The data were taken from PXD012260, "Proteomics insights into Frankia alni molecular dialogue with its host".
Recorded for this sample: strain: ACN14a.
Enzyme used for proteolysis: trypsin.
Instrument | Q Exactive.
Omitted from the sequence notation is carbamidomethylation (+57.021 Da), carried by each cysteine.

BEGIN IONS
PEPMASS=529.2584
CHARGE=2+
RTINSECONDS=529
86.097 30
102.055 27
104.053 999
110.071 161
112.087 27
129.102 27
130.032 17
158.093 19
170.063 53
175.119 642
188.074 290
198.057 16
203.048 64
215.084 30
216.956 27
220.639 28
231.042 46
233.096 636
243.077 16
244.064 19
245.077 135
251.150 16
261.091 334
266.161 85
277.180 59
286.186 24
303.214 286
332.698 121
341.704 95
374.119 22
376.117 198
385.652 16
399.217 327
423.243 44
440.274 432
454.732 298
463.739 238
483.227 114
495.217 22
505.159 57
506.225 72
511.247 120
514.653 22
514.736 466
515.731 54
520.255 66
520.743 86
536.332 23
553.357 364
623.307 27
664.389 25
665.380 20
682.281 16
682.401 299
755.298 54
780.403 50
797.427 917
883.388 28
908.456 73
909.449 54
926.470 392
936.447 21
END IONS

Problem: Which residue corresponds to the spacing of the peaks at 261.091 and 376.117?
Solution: Subtraction gives 115.026, which matches the residue mass of aspartate (D) (115.027).

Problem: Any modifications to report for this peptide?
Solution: No, none to report.

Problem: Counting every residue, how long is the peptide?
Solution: Length: 8 residues.

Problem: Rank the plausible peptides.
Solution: MEDELHKR (prob. 0.99)

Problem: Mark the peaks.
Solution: Imm-L/I = 86.097, Imm-E = 102.055, Imm-M = 104.053, Imm-H = 110.071, Imm-R-NH3 = 112.087, y1-NH3+ = 158.093, y1+ = 175.119, a2+ = 233.096, b2-H2O+ = 243.077, int(ED) = 245.077, int(LH) = 251.150, b2+ = 261.091, int(HK) = 266.161, y4++ = 277.180, y2-NH3+ = 286.186, y2+ = 303.214, y5-H2O++ = 332.698, y5++ = 341.704, int(EDE) = 374.119, b3+ = 376.117, y6++ = 399.217, y3-NH3+ = 423.243, y3+ = 440.274, y7-H2O++ = 454.732, y7++ = 463.739, int(DELH) = 495.217, b4+ = 505.159, precursor-H2O++ = 520.255, precursor-NH3++ = 520.743, y4-NH3+ = 536.332, y4+ = 553.357, y5-H2O+ = 664.389, y5-NH3+ = 665.380, y5+ = 682.401, b6+ = 755.298, y6-NH3+ = 780.403, y6+ = 797.427, y7-H2O+ = 908.456, y7-NH3+ = 909.449, y7+ = 926.470

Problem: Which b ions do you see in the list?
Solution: b2, b3, b4 and b6.

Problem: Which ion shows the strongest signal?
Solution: m/z: 104.053 | Ion: Imm-M | Description: the immonium ion of methionine